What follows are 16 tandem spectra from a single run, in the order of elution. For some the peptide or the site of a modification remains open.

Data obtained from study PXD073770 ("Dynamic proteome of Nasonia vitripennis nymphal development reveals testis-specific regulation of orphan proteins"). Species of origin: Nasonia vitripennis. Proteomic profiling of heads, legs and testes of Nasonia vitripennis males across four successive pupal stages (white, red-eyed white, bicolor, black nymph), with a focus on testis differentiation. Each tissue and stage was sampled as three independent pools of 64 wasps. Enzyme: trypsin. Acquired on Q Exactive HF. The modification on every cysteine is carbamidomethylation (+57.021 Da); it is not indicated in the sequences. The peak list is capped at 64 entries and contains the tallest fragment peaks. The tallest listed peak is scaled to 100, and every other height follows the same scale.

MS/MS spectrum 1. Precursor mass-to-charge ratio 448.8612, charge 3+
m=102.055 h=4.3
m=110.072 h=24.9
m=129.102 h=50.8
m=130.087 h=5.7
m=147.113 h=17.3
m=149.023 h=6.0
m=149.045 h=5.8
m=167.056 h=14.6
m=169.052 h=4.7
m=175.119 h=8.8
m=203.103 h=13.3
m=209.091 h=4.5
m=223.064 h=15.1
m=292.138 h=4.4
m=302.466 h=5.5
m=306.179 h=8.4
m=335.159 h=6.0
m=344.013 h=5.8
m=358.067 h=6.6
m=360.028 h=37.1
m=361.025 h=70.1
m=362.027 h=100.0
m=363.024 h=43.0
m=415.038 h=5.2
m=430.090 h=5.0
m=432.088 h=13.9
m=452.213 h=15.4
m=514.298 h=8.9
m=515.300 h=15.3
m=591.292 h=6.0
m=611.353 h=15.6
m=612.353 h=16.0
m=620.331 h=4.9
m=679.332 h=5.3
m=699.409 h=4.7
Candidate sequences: no confident match

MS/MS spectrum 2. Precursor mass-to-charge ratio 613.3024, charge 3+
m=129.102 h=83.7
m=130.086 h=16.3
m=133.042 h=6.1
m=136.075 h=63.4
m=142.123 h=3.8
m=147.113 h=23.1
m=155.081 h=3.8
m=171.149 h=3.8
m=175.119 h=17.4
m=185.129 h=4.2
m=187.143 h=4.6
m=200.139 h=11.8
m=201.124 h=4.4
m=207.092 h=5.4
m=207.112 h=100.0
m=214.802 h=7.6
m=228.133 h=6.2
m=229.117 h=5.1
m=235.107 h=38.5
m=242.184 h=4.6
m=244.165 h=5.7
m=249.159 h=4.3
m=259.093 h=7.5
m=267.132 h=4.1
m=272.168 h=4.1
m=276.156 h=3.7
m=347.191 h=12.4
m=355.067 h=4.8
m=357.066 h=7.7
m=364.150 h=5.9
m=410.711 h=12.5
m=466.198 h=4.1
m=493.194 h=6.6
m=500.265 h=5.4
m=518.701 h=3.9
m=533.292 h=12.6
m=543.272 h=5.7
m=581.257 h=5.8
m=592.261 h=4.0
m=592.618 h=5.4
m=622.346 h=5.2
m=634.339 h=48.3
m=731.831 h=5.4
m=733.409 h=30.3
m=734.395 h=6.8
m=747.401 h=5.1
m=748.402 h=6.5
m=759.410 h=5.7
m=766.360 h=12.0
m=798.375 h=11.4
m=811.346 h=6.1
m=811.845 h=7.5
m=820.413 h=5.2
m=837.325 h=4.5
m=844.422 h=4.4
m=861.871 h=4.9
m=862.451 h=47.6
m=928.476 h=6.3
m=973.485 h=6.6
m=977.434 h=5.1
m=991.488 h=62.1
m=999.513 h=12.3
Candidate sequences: no peptide assigned

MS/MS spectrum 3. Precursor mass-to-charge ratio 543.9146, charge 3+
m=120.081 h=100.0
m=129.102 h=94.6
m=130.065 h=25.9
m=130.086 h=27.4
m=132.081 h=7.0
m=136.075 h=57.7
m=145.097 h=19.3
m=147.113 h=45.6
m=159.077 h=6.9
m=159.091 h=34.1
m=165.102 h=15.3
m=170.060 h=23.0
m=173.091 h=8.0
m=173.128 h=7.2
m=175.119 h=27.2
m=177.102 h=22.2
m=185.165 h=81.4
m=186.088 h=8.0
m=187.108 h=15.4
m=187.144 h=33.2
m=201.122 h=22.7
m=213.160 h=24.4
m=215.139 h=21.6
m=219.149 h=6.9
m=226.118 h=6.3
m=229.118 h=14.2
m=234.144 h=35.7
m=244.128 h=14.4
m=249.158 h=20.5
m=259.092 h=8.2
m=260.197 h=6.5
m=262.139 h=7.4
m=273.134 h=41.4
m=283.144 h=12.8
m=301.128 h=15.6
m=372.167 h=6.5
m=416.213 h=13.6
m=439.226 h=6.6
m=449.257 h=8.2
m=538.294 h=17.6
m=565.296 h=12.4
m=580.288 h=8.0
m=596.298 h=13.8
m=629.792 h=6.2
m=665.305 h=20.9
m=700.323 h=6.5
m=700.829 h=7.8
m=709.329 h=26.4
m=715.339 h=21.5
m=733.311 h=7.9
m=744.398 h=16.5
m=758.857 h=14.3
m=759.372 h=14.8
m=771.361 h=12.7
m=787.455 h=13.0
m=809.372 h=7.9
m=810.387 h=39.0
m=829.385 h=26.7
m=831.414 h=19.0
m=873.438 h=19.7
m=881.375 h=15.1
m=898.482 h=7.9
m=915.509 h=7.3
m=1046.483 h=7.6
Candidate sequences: unknown

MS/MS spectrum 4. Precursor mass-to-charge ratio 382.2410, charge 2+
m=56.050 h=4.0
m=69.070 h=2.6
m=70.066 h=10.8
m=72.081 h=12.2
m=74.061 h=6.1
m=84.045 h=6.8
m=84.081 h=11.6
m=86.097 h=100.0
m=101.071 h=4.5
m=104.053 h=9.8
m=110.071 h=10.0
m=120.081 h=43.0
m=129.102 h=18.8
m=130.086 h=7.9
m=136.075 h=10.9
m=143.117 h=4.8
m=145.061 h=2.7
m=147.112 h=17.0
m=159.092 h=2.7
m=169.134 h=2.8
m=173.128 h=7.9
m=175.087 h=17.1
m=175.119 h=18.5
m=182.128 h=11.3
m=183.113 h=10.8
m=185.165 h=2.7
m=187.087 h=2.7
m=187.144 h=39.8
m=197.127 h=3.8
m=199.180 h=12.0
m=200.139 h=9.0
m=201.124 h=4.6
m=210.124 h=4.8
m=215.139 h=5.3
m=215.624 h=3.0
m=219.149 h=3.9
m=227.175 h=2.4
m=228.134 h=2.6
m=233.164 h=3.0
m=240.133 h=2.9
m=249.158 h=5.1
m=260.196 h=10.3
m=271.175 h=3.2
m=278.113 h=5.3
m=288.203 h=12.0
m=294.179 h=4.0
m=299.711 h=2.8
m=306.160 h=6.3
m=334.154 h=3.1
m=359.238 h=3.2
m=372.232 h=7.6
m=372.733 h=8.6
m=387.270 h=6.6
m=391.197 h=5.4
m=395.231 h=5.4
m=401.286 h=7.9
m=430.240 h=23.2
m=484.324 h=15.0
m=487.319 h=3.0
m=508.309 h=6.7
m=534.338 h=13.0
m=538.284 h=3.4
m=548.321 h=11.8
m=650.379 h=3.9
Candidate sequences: unidentified

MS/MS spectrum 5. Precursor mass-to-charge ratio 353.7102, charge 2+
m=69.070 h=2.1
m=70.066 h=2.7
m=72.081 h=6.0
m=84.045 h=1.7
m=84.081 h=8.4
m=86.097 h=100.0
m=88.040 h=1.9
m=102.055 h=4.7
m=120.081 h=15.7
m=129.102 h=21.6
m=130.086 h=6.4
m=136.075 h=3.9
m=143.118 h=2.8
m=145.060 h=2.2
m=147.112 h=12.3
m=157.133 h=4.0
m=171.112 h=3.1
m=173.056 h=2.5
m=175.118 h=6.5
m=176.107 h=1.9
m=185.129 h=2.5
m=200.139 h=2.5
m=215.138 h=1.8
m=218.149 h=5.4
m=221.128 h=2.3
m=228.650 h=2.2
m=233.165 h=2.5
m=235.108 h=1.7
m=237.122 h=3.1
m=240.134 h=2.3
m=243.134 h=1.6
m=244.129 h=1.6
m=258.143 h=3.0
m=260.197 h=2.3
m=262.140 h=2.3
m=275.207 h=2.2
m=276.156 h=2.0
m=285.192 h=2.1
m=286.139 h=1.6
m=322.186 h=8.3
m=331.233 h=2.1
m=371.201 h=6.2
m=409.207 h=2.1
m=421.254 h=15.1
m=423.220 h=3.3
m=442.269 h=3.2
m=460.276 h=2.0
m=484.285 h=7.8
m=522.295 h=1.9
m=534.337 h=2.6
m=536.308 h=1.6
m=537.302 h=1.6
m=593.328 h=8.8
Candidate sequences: no confident match

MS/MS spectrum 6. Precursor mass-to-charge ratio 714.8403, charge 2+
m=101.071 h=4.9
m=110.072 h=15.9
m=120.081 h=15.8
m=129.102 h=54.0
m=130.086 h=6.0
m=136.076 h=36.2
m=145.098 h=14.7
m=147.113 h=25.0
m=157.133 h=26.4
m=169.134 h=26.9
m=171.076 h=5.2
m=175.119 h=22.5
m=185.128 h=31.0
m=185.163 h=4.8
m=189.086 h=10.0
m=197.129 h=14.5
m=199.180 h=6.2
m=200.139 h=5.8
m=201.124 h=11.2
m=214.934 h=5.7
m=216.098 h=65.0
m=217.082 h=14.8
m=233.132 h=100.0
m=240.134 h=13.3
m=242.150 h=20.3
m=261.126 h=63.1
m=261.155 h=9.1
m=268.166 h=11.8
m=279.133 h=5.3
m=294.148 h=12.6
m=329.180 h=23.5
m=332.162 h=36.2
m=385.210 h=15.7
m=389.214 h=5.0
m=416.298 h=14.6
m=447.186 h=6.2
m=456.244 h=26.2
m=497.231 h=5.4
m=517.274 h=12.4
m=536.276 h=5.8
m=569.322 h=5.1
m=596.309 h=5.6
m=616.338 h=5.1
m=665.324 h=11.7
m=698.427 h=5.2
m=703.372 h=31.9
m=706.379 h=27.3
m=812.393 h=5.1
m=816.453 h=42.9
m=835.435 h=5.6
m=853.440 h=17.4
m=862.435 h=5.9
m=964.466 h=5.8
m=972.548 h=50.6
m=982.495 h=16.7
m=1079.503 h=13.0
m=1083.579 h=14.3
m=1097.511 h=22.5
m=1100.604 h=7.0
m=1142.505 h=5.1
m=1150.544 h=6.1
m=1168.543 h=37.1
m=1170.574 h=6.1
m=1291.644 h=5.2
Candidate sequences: no confident match

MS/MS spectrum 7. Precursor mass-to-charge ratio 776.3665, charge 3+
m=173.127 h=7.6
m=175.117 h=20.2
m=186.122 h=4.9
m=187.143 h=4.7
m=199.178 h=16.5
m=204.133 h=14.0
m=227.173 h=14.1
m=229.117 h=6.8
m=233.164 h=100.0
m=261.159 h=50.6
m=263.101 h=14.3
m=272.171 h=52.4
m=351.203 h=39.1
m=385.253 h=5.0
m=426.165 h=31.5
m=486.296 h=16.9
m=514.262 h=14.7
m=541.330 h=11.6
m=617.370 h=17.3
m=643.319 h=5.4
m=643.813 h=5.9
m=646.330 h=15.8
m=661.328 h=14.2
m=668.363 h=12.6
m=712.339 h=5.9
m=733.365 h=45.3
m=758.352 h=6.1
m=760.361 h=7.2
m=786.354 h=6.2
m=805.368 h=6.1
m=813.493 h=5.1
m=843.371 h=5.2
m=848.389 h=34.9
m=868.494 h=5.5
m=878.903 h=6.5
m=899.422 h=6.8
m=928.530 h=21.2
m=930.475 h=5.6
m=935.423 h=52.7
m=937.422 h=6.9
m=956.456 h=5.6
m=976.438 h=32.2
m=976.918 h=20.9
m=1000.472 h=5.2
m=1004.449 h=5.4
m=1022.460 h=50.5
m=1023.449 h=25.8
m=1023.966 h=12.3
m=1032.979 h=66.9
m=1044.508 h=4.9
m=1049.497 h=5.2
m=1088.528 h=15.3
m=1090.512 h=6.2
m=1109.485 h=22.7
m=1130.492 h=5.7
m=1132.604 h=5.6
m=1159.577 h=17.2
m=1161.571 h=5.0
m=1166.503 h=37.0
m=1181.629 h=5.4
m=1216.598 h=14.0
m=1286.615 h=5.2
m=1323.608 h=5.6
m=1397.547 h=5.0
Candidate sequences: not identified
Some peaks fit a peptide that may have been co-isolated: FLLSRPVDCAGSSSDSCTLPR, charge 3, m/z 775.70; its peaks: y1 (175.12); b2 (261.16); y2 (272.17); y3 (385.25); y5 (646.33); y6 (733.37); b7 (813.49); y7 (848.39); b8 (928.53); y8 (935.42); y9 (1022.46); y10 (1109.49)

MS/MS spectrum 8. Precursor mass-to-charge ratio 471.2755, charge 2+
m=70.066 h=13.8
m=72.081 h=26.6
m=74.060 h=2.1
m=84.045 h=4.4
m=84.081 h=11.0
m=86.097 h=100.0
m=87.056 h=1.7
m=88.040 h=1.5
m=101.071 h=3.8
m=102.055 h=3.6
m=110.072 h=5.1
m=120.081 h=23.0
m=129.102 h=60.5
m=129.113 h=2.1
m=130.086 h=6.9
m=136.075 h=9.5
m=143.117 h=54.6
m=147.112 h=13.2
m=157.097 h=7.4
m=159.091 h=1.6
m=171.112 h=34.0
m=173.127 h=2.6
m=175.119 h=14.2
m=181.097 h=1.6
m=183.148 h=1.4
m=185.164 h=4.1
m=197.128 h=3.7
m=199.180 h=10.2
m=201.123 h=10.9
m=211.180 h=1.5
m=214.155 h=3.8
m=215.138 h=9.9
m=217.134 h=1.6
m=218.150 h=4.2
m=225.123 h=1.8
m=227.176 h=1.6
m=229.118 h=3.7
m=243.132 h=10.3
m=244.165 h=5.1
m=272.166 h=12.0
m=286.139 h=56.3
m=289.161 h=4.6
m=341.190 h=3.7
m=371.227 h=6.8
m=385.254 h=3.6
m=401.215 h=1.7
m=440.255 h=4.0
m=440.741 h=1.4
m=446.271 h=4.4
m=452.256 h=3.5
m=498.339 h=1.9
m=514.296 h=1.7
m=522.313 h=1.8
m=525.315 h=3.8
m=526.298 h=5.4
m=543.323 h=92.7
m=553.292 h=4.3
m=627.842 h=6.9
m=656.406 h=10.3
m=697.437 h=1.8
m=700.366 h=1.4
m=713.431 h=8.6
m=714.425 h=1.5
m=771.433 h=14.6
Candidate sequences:
* GLDLPTVAR (0.60)
* AVDLPSAIR (0.10)
* something else (0.30)
Fragment assignments (top candidate): immonium P (70.07); immonium V (72.08); immonium T (74.06); immonium L/I (86.10); immonium D (88.04); immonium R (129.11); a2 (143.12); b2 (171.11); internal-TV-28 (173.13); y1 (175.12); internal-TV (201.12); internal-LD (229.12); y5^2 (272.17); b3 (286.14); y4 (446.27); y5-18 (525.32); y5-17 (526.30); y5 (543.32); y6 (656.41); y7 (771.43)

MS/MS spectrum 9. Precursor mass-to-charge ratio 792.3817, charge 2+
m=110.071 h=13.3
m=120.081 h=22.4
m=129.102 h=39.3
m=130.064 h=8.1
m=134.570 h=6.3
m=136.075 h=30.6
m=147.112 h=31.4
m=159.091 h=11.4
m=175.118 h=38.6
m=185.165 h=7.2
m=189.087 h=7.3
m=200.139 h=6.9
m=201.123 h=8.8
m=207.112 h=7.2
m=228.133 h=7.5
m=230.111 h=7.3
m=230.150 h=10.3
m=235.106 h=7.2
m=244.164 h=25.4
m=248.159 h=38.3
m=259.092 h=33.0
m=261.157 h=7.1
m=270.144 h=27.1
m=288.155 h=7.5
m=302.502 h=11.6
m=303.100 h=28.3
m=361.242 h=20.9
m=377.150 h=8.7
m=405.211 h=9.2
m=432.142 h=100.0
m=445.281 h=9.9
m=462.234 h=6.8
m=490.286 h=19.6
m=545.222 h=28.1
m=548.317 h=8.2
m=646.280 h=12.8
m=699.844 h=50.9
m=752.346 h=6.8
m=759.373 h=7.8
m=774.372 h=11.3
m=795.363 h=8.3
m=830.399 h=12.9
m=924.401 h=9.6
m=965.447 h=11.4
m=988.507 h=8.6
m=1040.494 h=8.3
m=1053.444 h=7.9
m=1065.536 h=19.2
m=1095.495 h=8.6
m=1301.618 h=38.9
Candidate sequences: unassigned

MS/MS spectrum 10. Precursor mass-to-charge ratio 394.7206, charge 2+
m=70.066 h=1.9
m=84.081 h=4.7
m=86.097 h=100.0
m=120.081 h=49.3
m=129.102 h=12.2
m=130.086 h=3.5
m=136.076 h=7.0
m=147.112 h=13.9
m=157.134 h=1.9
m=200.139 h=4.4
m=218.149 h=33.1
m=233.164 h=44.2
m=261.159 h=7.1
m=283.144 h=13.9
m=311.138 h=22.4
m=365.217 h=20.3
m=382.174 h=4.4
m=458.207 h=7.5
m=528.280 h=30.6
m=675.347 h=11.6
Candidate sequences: no reliable match

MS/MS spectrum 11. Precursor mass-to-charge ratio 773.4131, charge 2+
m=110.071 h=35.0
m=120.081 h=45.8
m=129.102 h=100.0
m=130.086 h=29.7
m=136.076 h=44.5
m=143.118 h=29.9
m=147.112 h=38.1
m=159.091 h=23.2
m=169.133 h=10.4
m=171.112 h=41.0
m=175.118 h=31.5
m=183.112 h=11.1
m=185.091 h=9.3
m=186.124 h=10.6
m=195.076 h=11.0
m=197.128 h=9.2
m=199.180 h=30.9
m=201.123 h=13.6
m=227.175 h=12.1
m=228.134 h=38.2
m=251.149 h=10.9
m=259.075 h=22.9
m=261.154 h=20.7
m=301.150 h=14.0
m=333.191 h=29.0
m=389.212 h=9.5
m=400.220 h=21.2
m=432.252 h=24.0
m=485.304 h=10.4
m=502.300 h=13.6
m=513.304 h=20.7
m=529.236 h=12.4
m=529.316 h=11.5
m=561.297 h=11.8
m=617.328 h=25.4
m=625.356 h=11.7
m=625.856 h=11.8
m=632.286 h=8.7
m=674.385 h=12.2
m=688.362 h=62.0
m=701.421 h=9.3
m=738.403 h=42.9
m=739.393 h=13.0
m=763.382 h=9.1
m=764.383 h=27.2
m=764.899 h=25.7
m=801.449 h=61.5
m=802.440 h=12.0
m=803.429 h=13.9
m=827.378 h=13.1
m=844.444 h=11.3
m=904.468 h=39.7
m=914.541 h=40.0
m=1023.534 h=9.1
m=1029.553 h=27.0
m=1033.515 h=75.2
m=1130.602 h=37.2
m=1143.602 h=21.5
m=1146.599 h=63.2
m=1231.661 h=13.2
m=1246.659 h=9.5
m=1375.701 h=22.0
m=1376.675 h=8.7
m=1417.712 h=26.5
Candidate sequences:
* VAGSTTDILADIQNK (0.99)
Precursor mass error: +4.6 ppm | Order taken from the database: V1-A2
Fragment assignments: y1-18 (129.10); y1-17 (130.09); a2 (143.12); y1 (147.11); b2 (171.11); b3 (228.13); y2 (261.15); y3 (389.21); y4 (502.30); y5 (617.33); b7 (632.29); y6 (688.36); parent-17^2 (764.90); y7 (801.45); y8 (914.54); y9 (1029.55); y10 (1130.60); y11 (1231.66); y13 (1375.70)
Further peaks fit a co-eluting peptide: KGDVLETEIESLGR, charge 2, m/z 773.41; its peaks: y1 (175.12); b2 (186.12); b3 (301.15); b4 (400.22); y4 (432.25); b5 (513.30); y5 (561.30); y6 (674.39); y7 (803.43); y8 (904.47); y9 (1033.52); y10 (1146.60); y13 (1417.71)

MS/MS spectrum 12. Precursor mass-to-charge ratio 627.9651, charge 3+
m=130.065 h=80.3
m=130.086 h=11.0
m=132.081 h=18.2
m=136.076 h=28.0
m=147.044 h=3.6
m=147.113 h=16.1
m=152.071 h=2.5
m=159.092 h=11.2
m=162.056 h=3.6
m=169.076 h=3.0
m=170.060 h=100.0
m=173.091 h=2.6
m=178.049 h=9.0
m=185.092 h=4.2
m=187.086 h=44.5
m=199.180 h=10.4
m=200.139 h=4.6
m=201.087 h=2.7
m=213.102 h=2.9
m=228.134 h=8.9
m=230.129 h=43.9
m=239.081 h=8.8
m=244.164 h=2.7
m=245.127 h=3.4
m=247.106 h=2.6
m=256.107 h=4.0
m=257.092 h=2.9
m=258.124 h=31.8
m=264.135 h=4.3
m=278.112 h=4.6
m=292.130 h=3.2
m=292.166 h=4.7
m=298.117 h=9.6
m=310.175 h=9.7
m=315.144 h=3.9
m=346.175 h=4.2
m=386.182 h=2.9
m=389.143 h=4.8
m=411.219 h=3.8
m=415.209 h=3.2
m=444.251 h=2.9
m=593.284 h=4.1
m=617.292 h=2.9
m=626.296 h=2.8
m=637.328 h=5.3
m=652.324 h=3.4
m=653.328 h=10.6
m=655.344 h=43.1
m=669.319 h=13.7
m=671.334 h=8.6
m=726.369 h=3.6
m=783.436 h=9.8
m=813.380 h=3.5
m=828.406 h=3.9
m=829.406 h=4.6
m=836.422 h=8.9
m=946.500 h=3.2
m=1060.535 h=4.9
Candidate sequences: not identified

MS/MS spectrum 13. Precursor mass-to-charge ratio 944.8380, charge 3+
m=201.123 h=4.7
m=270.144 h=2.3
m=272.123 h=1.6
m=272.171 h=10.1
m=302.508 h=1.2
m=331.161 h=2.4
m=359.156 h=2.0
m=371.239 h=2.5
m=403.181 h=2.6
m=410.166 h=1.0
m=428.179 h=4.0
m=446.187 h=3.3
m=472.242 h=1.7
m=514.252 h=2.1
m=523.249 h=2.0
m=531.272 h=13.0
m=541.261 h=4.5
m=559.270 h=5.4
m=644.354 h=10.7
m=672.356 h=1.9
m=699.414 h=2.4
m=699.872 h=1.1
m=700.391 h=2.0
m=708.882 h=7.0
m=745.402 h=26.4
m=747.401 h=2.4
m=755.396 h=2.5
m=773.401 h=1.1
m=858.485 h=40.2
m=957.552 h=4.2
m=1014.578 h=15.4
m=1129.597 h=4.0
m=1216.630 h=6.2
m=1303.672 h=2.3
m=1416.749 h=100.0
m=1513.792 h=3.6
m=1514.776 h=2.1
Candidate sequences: unidentified

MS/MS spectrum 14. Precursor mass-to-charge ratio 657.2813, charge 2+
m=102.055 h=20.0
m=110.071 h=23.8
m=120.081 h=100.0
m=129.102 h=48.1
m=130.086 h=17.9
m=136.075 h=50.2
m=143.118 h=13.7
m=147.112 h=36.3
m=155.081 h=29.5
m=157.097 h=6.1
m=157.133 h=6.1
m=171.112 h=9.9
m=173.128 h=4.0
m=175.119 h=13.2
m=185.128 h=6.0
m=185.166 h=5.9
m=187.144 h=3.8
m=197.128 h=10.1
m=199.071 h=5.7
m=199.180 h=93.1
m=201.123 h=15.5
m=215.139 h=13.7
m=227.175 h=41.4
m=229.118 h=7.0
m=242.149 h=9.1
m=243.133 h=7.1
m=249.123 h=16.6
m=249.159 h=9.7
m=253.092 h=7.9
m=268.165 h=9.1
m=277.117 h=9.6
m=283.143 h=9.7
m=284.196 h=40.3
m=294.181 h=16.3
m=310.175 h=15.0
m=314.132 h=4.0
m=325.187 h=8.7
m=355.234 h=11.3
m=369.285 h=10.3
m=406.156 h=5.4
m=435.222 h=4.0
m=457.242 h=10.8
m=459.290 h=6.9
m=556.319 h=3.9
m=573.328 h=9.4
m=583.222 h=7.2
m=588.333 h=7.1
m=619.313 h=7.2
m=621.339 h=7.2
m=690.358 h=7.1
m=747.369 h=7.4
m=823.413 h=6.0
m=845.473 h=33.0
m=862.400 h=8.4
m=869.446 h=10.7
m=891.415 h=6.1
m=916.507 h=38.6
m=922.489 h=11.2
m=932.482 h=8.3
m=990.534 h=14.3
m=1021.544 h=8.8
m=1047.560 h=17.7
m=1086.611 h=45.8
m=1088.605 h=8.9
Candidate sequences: unknown

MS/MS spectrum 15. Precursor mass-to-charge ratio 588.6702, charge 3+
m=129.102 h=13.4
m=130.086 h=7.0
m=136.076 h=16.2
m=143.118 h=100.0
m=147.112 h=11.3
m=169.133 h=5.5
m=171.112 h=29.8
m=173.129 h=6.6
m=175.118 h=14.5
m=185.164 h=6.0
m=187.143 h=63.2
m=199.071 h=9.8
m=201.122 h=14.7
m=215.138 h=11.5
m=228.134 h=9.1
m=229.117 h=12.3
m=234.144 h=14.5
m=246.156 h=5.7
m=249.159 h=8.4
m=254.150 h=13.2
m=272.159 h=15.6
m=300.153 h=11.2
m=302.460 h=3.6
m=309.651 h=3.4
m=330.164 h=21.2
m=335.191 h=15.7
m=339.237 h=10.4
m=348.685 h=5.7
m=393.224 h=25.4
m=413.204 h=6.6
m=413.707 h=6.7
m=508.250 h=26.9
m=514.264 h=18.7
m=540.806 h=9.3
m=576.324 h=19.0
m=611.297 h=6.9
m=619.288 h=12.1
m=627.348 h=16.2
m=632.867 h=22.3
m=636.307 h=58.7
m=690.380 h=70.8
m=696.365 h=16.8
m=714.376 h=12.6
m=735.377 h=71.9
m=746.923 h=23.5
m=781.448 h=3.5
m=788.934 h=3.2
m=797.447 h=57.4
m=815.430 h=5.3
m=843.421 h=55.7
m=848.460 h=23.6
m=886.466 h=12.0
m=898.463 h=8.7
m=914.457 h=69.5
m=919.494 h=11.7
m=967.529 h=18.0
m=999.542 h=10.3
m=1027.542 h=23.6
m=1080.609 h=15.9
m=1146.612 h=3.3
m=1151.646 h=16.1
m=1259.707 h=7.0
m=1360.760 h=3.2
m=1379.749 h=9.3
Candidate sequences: none found
Some peaks fit a peptide that may have been co-isolated: RLEDLSEAIVQDFAR, charge 3, m/z 587.98; its peaks: y1 (175.12); y2 (246.16); y3 (393.22); y4 (508.25); b4 (514.26); b5 (627.35); y5 (636.31); b6 (714.38); y6 (735.38); b7 (843.42); y7 (848.46); b8 (914.46); y8 (919.49); b9 (1027.54)

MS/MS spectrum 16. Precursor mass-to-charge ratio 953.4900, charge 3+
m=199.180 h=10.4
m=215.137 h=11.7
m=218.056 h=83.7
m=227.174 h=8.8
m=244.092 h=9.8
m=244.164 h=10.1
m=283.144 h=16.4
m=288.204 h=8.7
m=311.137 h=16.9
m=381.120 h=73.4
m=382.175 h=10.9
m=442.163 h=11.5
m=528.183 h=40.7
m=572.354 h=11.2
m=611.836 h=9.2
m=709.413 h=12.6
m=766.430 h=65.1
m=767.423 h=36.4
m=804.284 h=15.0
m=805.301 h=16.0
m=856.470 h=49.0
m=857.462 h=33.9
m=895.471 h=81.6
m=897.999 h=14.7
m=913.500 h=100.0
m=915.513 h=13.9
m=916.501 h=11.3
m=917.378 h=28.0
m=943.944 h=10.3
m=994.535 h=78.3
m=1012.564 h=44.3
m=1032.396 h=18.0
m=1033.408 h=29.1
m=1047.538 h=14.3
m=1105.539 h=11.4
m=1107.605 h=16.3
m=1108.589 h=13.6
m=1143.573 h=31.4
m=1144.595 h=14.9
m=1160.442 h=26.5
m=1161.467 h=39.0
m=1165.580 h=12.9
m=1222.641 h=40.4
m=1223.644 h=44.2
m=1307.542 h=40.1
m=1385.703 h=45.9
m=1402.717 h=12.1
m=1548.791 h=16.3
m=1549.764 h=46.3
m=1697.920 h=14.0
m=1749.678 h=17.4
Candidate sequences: no reliable match